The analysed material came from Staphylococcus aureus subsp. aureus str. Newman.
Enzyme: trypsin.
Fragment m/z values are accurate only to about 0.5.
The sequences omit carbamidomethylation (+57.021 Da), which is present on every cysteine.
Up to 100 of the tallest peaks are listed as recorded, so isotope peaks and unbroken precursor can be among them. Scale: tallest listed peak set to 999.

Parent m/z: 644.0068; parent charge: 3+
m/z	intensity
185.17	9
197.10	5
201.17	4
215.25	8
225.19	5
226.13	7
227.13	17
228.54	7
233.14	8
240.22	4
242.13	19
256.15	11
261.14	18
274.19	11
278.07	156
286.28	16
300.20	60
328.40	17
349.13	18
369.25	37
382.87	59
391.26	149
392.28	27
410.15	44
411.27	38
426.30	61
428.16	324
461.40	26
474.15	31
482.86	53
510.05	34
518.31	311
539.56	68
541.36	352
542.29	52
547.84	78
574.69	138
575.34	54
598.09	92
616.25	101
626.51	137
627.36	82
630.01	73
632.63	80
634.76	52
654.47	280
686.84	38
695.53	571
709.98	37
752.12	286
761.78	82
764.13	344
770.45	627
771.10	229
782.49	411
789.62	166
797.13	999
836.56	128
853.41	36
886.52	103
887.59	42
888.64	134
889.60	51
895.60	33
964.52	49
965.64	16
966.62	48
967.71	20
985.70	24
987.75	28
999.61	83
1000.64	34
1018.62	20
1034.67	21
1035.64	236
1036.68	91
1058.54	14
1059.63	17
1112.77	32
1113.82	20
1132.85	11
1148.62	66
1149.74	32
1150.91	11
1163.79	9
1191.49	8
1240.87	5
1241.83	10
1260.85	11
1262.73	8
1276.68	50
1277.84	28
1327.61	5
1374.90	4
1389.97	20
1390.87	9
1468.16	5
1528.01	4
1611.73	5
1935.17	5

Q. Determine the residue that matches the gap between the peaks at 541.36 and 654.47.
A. gap=113.11; residue=leucine or isoleucine (L/I); residue mass=113.08

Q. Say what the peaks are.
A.
y2 +DR(+10.01)	300.20
y3 +Q	428.16
y4 +L	541.36
y5 +L	654.47
y6 +Q	782.49
y7 +I	895.60
y8 +A	966.62
y9^2 +Q	547.84
y13^2	770.45
b2 +YN	278.07
b3 +I	391.26
b5 +PQ	616.25
b7 +GY	836.56
b8 +Q	964.52
b8^2	482.86
b9 +A	1035.64
b9^2	518.31
b10 +I	1148.62
b10^2	574.69
b11 +Q	1276.68
b12 +L	1389.97
b12^2	695.53
b13^2 +L	752.12
y3-H2O	410.15
y13-H2O^2 or y13-NH3^2	761.78
b3 iso1	392.28
y4 iso1	542.29
b8 iso1	965.64
y8 iso1	967.71
b9 iso1	1036.68
b10 iso1	1149.74
b11 iso1	1277.84
b12 iso1	1390.87

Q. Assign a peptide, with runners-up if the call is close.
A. YNIPQGYQAIQLLQDR(+10.01), probability 0.99

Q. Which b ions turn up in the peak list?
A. b2, b3, b5, b7, b8, b9, b10, b11, b12 and b13.

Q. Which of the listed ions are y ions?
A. y2, y3, y4, y5, y6, y7, y8, y9 and y13.